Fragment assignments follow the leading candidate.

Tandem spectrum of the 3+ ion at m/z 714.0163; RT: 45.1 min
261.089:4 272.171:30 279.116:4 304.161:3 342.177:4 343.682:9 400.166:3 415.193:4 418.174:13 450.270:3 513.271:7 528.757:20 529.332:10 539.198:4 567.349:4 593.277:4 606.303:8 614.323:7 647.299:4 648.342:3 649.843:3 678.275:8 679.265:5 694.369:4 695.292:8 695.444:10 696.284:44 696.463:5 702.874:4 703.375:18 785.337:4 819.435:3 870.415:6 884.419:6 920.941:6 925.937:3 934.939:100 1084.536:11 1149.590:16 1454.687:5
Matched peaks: 272.171: y2 +PR, 343.682: y5 2+ +REE, 528.757: y9 2+, 593.277: y10 2+ +E, 1084.536: b12, 1454.687: b16, 870.415: b18 2+ +RE, 934.939: b19 2+ +E, 884.419: y16-NH3 2+, 925.937: b19-H2O 2+, 415.193: int. REE
Plausible peptides: {"GGAGLSGGLREESPADREEPR": 0.90}
Molecular formula: C86H142N30O34
Calculated monoisotopic mass: 2139.0305 Da
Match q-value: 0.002
Observed mass: 2139.027 Da
Order not fixed by the main ion series: G1-E11, S13-D16, R17-E18, P20-R21

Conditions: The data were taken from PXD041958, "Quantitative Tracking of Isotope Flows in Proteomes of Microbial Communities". Sample details: organism: acid mine drainage microbial community; material: biofilm; time: time point 0; setting: laboratory bioreactor, 40 °C, aerobic. Protein cleavage by trypsin. Acquisition details: instrument LTQ Orbitrap Velos, fragmentation CID.